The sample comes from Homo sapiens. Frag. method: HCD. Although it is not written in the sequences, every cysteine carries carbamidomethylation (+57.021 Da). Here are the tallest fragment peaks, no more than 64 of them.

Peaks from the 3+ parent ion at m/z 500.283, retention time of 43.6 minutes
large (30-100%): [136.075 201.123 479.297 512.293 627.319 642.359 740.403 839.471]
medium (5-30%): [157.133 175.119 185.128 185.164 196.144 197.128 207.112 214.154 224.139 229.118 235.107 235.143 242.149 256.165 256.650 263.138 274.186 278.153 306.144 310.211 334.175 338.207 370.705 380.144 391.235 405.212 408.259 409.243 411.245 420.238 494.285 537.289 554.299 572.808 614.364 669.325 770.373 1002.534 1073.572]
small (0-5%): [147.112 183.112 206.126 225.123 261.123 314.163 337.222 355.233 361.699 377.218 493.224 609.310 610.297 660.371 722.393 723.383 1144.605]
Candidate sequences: {"QLIAAYVIDTHVR": 0.99}
Chemical formula: C68H111N19O19
Explained intensity: 85%
Bonds covered: 11 of 12
Protein match: Cell adhesion molecule CEACAM21 (CEACAM21, Q3KPI0)
Protein positions: 77-89
Measured neutral mass: 1497.827 Da
Stretches of unproven order: Q1-L2
Marked peaks:
y6: 740.403
y5: 627.319
int(ID-CO): 201.123
y4: 512.293
immonium Y: 136.075
y7: 839.471
b6-H2O: 642.359
b5-H2O: 479.297
a2: 214.154
b3-NH3: 338.207
int(AAY): 306.144
y6++: 370.705
int(YV-CO): 235.143
int(AY): 235.107
y3: 411.245
y8: 1002.534
y7++: 420.238
b4-NH3: 409.243
y1: 175.119
int(AY-CO): 207.112
y10++: 572.808
b2-H2O: 224.139
int(IA): 185.128
int(ID): 229.118
b4-H2O: 408.259
int(AAYV): 405.212
y9++: 537.289
b2: 242.149
int(YV): 263.138
y2: 274.186
y9: 1073.572
y4++: 256.650
int(IAA): 256.165
int(AYV): 334.175
precursor-H2O+++: 494.285
int(IA-CO): 157.133
y6-H2O: 722.393
y5-NH3: 610.297
b3: 355.233
y6-NH3: 723.383
y5++: 314.163
b3-H2O: 337.222
y5-H2O: 609.310
b2-NH3: 225.123
y10: 1144.605
y6-H2O++: 361.699
b6: 660.371
y3++: 206.126